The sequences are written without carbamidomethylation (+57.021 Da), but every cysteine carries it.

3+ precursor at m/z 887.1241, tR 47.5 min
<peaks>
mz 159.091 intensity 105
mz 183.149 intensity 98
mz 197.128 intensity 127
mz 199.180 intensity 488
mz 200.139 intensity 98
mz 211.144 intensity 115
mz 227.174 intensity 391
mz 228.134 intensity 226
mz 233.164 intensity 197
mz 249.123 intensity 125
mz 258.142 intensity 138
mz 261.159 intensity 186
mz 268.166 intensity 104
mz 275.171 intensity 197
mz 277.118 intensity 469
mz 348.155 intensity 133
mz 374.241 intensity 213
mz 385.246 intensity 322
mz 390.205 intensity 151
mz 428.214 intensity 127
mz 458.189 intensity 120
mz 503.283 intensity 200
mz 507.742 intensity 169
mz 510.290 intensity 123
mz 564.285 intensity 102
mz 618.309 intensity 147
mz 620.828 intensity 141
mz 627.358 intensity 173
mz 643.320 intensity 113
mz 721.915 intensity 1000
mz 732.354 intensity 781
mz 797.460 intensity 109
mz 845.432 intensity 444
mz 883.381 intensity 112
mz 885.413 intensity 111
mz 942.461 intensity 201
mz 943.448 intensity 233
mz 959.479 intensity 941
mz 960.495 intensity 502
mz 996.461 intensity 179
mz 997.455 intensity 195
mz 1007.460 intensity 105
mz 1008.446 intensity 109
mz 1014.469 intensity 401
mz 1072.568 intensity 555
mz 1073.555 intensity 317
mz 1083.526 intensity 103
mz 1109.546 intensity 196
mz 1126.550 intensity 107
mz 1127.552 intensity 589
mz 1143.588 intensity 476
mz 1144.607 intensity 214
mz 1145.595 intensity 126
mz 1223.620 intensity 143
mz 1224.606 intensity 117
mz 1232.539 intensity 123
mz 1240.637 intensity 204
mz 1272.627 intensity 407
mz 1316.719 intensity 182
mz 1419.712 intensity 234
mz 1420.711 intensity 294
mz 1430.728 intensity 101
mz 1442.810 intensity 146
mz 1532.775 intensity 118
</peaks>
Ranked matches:
1. IIETAGDNEALLFEALNINDEVQK [almost certain]
Monoisotopic mass: 2658.3388 Da
Intensity explained: 66%
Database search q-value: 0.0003
Order not fixed by the main ion series: E3-E9, Q23-K24
Labelled peaks: y2 +QK = 275.171, y3 +V = 374.241, y4 +E = 503.283, y5 +D = 618.309, y6 +N = 732.354, y7 +I = 845.432, y8 +N = 959.479, y9 +L = 1072.568, y10 +A = 1143.588, y11 +E = 1272.627, y12 +F = 1419.712, y13 +L = 1532.775, b2 +II = 227.174, b9 = 943.448, b10 +A = 1014.469, b11 +L = 1127.552, b12 +L = 1240.637, y2-NH3 = 258.142, y8-NH3 = 942.461, b5-H2O = 510.290, b10-H2O = 996.461, b10-NH3 = 997.455, b11-H2O = 1109.546, b12-NH3 = 1223.620, a2 = 199.180, internal LN-CO = 200.139, internal LN = 228.134, internal LF-CO = 233.164, internal FE-CO = 249.123, internal LF = 261.159, internal FE = 277.118, internal FEA = 348.155, internal NEAL = 428.214, internal NDEV = 458.189, y12 M+1 = 1420.711

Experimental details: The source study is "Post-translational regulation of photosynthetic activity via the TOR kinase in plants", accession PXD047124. Sample species: Nicotiana benthamiana. The digest was prepared with trypsin. Fragmentation: HCD; instrument: Q Exactive.